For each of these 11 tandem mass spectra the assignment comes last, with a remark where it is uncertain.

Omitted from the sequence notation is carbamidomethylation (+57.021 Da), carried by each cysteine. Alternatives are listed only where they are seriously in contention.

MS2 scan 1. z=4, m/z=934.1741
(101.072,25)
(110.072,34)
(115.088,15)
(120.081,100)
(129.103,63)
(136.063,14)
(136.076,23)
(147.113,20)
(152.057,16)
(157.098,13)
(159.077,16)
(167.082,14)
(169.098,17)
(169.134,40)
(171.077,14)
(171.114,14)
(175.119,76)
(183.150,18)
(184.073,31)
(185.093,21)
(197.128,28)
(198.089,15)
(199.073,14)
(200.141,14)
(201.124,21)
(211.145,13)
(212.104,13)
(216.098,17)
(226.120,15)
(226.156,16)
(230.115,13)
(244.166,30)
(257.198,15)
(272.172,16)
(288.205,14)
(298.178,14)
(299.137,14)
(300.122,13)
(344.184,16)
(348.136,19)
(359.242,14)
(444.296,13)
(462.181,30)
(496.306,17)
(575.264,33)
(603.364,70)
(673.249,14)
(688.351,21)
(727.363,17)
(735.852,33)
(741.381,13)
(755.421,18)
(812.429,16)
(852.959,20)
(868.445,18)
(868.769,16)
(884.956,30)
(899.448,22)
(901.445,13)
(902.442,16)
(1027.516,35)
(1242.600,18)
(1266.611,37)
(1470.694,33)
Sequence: S(ph)MFNLLCVSETAQSPVTGASTPMSQGASANMHALR at M+2, 0.90
Marked peaks:
101.072	imm Q
110.072	imm H
120.081	imm F
175.119	y1
198.089	internal GAS-H2O
212.104	internal TGA-H2O
216.098	internal GAS
230.115	internal TGA
288.205	y2
298.178	internal PVT
348.136	b3-H3PO4
359.242	y3
462.181	b4-H3PO4
496.306	y4
575.264	b5-H3PO4
673.249	b5
688.351	b6-H3PO4
735.852	y14 2+
741.381	y6
812.429	y7
899.448	y8
1027.516	y10
1242.600	y12
1470.694	y14

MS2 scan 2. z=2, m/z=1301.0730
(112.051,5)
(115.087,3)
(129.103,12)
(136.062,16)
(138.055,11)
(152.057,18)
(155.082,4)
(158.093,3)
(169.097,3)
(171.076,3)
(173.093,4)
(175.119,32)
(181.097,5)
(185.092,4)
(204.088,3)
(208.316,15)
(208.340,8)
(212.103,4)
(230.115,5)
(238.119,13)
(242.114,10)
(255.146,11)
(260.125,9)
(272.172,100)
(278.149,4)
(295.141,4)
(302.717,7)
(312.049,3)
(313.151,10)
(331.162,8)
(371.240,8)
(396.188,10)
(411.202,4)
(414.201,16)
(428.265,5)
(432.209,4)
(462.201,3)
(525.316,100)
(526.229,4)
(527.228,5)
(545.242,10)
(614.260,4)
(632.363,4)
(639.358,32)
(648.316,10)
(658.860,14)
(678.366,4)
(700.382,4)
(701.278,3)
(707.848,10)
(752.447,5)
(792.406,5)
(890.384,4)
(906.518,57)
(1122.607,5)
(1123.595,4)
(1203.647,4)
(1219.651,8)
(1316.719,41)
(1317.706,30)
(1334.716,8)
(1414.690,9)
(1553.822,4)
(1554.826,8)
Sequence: TSAATMSSNPGT(ph)PPFS(ph)PGLNPGVPR at M+1, 0.35; TSAATMS(ph)SNPGTPPFS(ph)PGLNPGVPR at M+1, 0.30; TSAATMSS(ph)NPGTPPFS(ph)PGLNPGVPR at M+1, 0.30
Too few site-determining ions to place the modification firmly.
Marked peaks under the best match:
155.082	internal PG
158.093	y1-NH3
171.076	b2-H2O
173.093	internal AT
175.119	y1
212.103	internal NP
230.115	internal SAA
242.114	b3-H2O
255.146	y2-NH3
260.125	b3
272.172	y2
313.151	b4-H2O
331.162	b4
371.240	y3
414.201	b5-H2O
428.265	y4
432.209	b5
525.316	y5
545.242	b6-H2O
639.358	y6
658.860	y13-H3PO4 2+
707.848	y13 2+
752.447	y7
906.518	y9
1122.607	y11-H3PO4
1219.651	y12-H3PO4
1316.719	y13-H3PO4
1414.690	y13

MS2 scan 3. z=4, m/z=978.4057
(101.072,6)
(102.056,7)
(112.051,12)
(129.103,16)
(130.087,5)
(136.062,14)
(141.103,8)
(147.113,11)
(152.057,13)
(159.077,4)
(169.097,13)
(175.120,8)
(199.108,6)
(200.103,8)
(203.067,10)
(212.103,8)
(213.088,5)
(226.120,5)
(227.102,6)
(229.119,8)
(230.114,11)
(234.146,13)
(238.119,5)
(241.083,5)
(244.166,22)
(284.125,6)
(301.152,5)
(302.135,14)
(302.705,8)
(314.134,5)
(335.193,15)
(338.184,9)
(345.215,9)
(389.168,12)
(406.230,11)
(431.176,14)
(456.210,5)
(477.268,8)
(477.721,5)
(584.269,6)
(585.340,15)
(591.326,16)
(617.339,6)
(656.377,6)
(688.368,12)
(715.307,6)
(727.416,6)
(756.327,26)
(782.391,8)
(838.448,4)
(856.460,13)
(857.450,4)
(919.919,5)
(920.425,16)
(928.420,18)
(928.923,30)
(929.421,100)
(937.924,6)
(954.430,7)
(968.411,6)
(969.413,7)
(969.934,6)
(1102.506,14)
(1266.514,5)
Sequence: SDVEMADASAAQT(ph)PAPESAAQTQQTDDASPAAS(ph)AAATSK at M+2, 0.35; SDVEMADAS(ph)AAQTPAPESAAQTQQTDDASPAAS(ph)AAATSK at M+2, 0.15; SDVEMADASAAQTPAPESAAQTQQTDDAS(ph)PAAS(ph)AAATSK at M+2, 0.10; SDVEMADASAAQTPAPES(ph)AAQTQQTDDASPAAS(ph)AAATSK at M+2, 0.05
Too few site-determining ions to place the modification firmly.
Marked peaks under the best match:
101.072	imm Q
102.056	imm E
129.103	y1-H2O
130.087	y1-NH3
147.113	y1
203.067	b2
212.103	internal ASA-H2O
230.114	internal ASA
234.146	y2
284.125	b3-H2O
301.152	internal AQT
302.135	b3
314.134	internal PES
335.193	y3
406.230	y4
431.176	b4
456.210	internal PESAA
477.268	y5
477.721	y10 2+
584.269	internal PESAAQ
688.368	y8-H3PO4
715.307	y7
856.460	y10-H3PO4
954.430	y10

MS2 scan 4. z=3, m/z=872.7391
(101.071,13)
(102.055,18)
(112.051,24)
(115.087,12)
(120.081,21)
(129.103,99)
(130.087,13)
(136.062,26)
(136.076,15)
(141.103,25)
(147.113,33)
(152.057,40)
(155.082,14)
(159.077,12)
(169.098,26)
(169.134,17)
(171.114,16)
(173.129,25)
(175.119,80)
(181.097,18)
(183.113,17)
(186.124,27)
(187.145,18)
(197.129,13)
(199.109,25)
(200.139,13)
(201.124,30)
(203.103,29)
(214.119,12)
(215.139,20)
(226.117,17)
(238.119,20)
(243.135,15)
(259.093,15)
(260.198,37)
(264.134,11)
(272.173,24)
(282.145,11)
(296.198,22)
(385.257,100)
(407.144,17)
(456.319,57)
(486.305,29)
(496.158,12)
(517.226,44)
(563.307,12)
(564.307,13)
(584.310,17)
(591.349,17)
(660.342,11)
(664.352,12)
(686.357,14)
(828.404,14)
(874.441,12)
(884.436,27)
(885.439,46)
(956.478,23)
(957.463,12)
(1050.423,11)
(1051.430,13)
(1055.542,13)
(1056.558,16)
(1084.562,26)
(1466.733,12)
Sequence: VTIEESASSAVNGGSPTNS(ph)M(ox)LTPIR at M+2, 0.20; VTIEESASSAVN(deam)GGS(ph)PTNSM(ox)LTPIR at M+1, 0.15; VTIEESASSAVNGGS(ph)PTNSM(ox)LTPIR at M+2, 0.10; VTIEESASSAVNGGSPT(ph)NSM(ox)LTPIR at M+2, 0.05
Marked peaks under the best match:
102.055	imm E
173.129	a2
175.119	y1
183.113	b2-H2O
201.124	b2
296.198	b3-H2O
385.257	y3
486.305	y4
564.307	y10-H3PO4 2+
957.463	b10-H2O

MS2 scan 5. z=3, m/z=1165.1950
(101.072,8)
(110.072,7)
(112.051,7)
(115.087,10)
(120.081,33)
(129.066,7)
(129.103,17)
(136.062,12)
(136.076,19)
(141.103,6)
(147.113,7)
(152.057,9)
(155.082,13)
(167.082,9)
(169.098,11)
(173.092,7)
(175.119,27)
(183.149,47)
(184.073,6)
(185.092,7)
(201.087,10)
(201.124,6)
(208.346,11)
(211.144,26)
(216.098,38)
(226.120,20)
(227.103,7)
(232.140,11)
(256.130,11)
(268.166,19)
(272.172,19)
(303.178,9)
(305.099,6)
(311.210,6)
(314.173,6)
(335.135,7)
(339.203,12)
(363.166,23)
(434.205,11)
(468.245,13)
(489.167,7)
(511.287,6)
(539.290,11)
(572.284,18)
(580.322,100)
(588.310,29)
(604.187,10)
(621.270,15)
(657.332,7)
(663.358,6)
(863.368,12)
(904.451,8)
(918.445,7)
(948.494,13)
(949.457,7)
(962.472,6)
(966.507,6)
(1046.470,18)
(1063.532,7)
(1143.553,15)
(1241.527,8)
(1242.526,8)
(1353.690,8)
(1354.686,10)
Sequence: YGNADADRPPVNM(ox)DDFIPLGAEAPSTT(ph)PPNPR at M+2, 0.55
Marked peaks:
120.081	imm F
136.076	imm Y
175.119	y1
256.130	internal APS
268.166	internal PLG
272.172	y2
335.135	b3
339.203	internal PLGA
468.245	internal PLGAE
580.322	y5
663.358	y6-H3PO4
863.368	b8
948.494	y9-H3PO4
1046.470	y9

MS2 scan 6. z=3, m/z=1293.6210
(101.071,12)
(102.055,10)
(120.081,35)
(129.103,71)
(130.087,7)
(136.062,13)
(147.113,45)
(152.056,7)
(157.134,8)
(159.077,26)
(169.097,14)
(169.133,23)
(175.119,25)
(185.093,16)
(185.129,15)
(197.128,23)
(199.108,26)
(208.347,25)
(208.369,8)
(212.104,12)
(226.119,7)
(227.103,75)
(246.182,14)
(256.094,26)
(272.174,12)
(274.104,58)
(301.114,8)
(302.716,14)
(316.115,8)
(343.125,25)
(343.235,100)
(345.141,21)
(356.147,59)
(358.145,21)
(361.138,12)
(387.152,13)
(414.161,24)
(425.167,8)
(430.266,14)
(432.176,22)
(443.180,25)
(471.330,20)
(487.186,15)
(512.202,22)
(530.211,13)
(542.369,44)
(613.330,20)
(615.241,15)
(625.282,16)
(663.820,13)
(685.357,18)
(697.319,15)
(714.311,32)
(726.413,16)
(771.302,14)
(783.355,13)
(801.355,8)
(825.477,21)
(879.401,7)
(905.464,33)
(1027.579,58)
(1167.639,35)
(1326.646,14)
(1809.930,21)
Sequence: ASDASPEMEQVKGNELAIVPEESSIAS(ph)PSSVDAKPVK at M+2, 0.85
Marked peaks:
101.071	imm Q
102.055	imm E
129.103	y1-H2O
130.087	y1-NH3
147.113	y1
157.134	internal LA-CO
159.077	b2
169.133	internal VP-CO
185.093	internal SP
185.129	internal LA
197.128	internal VP
199.108	internal PE-CO
227.103	internal PE
246.182	y2
256.094	b3-H2O
274.104	b3
301.114	internal GNE
343.235	y3
345.141	b4
356.147	internal PEE
358.145	internal PEM
361.138	internal SDAS
414.161	b5-H2O
432.176	b5
443.180	internal PEES
471.330	y4
487.186	internal PEME
530.211	internal PEESS
542.369	y5
714.311	b14-NH3 2+
771.302	b8-H2O
825.477	y8-H2O
879.401	b17 2+
905.464	y18-H3PO4 2+
1027.579	y10
1167.639	y12-H3PO4
1809.930	y18-H3PO4

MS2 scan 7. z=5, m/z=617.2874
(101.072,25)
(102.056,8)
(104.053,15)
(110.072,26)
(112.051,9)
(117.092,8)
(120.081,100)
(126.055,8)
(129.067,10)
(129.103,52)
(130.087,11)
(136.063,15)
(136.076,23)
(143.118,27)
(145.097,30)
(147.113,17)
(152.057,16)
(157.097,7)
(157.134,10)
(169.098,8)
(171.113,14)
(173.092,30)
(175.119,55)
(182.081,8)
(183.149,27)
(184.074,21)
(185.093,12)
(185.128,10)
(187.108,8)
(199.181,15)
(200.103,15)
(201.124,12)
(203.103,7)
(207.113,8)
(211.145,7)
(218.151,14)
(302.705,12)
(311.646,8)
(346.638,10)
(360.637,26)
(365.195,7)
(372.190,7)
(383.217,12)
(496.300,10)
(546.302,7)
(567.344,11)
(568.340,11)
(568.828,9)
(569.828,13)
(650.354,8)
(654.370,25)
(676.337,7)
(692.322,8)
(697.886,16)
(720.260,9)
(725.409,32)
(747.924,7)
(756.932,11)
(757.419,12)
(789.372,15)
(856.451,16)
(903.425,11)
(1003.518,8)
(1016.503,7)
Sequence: TAAQFSVS(ph)PSTFQSPISSSSFMASALAHR at M+2, 0.30; TAAQFSVSPSTFQS(ph)PISSSSFMASALAHR at M+2, 0.20; TAAQFSVSPSTFQ(deam)S(ph)PISSSSFMASALAHR at M+1, 0.15; TAAQFS(ph)VSPSTFQSPISSSSFMASALAHR at M+2, 0.10
Marked peaks under the best match:
101.072	imm Q
104.053	imm M
110.072	imm H
120.081	imm F
145.097	a2
173.092	b2
175.119	y1
372.190	b4
383.217	y3
496.300	y4
567.344	y5
654.370	y6
676.337	y13 2+
725.409	y7
856.451	y8
1003.518	y9

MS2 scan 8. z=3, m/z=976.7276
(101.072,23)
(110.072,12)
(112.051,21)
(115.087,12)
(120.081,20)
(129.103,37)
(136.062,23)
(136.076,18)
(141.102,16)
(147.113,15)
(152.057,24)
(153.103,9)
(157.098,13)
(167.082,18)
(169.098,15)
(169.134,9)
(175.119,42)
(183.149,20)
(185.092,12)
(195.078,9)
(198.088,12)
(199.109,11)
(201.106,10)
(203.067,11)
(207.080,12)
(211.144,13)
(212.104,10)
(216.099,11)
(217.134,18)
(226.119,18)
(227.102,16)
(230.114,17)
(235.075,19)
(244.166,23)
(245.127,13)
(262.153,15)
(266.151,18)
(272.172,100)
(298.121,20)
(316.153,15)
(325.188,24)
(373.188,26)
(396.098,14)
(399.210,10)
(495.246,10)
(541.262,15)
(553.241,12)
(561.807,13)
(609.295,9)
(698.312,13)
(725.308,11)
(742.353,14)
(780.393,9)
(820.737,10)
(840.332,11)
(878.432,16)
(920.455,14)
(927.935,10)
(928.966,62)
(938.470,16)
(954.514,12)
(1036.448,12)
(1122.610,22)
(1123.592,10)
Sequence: M(ox)SPLNTDSSPFQSSPMS(ph)PVDNATS(ph)PR at M+2, 0.65; M(ox)SPLNTDSSPFQSS(ph)PMSPVDNATS(ph)PR at M+2, 0.05; M(ox)SPLNTDSSPFQSSPMS(ph)PVDNAT(ph)SPR at M+2, 0.05
Too few site-determining ions to place the modification firmly.
Marked peaks under the best match:
101.072	imm Q
120.081	imm F
175.119	y1
207.080	a2
235.075	b2
272.172	y2
325.188	internal PLN
373.188	internal PFQ
396.098	internal PMS(ph)
541.262	internal PLNTD
553.241	y10-H3PO4 2+
742.353	y7-H3PO4
840.332	y7
938.470	y9-H3PO4
1036.448	y9

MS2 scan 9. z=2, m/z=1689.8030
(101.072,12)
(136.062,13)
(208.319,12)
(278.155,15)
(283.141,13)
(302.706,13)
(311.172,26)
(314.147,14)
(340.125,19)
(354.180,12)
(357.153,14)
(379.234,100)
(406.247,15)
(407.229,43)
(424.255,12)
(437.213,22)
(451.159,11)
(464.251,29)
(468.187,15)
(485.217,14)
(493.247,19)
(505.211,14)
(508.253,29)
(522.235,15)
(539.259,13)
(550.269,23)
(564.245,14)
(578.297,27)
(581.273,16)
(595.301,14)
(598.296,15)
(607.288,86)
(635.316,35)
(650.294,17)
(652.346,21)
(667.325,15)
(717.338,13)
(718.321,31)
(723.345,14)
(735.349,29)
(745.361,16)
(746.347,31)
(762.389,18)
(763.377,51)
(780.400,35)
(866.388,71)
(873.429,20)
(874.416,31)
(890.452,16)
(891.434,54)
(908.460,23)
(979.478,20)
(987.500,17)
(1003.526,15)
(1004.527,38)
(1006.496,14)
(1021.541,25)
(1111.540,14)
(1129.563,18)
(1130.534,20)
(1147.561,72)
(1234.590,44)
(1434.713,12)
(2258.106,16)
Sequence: QLS(ph)IGNGQQIPGPGQASQTSLSPAIMQGGSQMK at M+2, 0.95
Marked peaks:
101.072	a1
278.155	y2
283.141	internal PGQ
311.172	b3-H3PO4
314.147	internal GQQ
354.180	internal PGQA
357.153	internal GNGQ
424.255	b4-H3PO4
437.213	internal PGPGQ
493.247	y4
505.211	b4-NH3
508.253	internal PGPGQA
522.235	b4
550.269	y5
607.288	y6
652.346	b7-H3PO4
717.338	y7-H2O
718.321	y7-NH3
735.349	y7
780.400	b8-H3PO4
866.388	y8
908.460	b9-H3PO4
979.478	y9
1021.541	b10-H3PO4
1129.563	y23 2+
1130.534	y11-NH3
1147.561	y11
1234.590	y12
1434.713	y14
2258.106	y23

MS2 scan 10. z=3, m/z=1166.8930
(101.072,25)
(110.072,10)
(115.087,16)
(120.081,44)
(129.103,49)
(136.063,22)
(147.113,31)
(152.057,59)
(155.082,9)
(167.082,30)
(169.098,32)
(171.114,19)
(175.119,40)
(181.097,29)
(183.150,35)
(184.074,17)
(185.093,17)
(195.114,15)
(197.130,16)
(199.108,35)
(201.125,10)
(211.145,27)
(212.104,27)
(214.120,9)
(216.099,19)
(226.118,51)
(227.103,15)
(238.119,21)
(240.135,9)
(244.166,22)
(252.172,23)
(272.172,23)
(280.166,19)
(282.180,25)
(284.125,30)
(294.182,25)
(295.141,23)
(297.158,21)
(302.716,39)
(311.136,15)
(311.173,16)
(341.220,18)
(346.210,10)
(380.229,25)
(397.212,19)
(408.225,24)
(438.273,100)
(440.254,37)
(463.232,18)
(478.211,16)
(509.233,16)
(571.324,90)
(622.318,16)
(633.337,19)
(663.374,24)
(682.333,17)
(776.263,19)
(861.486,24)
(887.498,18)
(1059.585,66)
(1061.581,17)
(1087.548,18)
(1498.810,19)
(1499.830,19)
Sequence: S(ph)SSDHS(ph)LPSIASLNVGSSLPTLQPTPTPQPPPK at M+1, 0.35; S(ph)S(ph)SDHSLPSIASLNVGSSLPTLQPTPTPQPPPK at M+1, 0.15; S(ph)SS(ph)DHSLPSIASLNVGSSLPTLQPTPTPQPPPK at M+1, 0.15
Too few site-determining ions to place the modification firmly.
Marked peaks under the best match:
101.072	imm Q
110.072	imm H
129.103	y1-H2O
147.113	y1
171.114	y3 2+
244.166	y2
341.220	y3
397.212	internal PTPT
438.273	y4
440.254	internal PTLQ
622.318	internal PTPTPQ
663.374	y6
776.263	b7-H3PO4
861.486	y8
1059.585	y10
1498.810	y14

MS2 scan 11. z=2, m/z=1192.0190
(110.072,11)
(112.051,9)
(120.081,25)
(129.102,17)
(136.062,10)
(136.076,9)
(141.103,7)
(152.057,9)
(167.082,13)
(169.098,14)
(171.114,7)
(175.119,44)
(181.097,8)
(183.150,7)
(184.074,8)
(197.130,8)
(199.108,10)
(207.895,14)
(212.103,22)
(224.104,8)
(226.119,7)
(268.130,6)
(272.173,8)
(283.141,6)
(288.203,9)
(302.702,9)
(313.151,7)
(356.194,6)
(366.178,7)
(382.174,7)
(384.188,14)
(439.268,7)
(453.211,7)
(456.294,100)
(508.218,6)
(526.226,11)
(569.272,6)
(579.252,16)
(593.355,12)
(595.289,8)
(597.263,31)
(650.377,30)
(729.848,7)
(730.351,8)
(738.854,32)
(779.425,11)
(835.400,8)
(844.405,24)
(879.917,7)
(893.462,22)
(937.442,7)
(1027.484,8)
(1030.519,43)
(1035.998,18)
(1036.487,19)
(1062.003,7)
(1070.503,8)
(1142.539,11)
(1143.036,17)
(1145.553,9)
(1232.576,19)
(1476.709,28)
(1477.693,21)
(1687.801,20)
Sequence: SGS(ph)PTGGAPNPFSDHNEGHPALR at M+1, 0.95
Marked peaks:
110.072	imm H
120.081	imm F
141.103	internal AP-CO
169.098	internal AP
171.114	internal PT-CO
175.119	y1
181.097	internal PT-H2O
199.108	internal PT
212.103	internal PN
226.119	internal GAP
283.141	internal APN
288.203	y2
313.151	internal PTGG
384.188	internal PTGGA
439.268	y4-NH3
456.294	y4
526.226	b7-H3PO4
593.355	y5
597.263	b8-H3PO4
650.377	y6
729.848	y13-H2O 2+
730.351	y13-NH3 2+
738.854	y13 2+
779.425	y7
835.400	y15-H2O 2+
844.405	y15 2+
879.917	y16 2+
893.462	y8
1027.484	y20-NH3 2+
1030.519	y9
1035.998	y20 2+
1070.503	y21-H3PO4 2+
1142.539	parent-H3PO4 2+
1143.036	parent-H3PO4 2+ isotope
1145.553	y10
1232.576	y11
1476.709	y13
1687.801	y15

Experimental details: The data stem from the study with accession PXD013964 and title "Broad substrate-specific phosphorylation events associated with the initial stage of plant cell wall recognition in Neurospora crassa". The sample was obtained from Neurospora crassa. Peptides were produced with trypsin as the protease. Acquisition instrument: Q Exactive.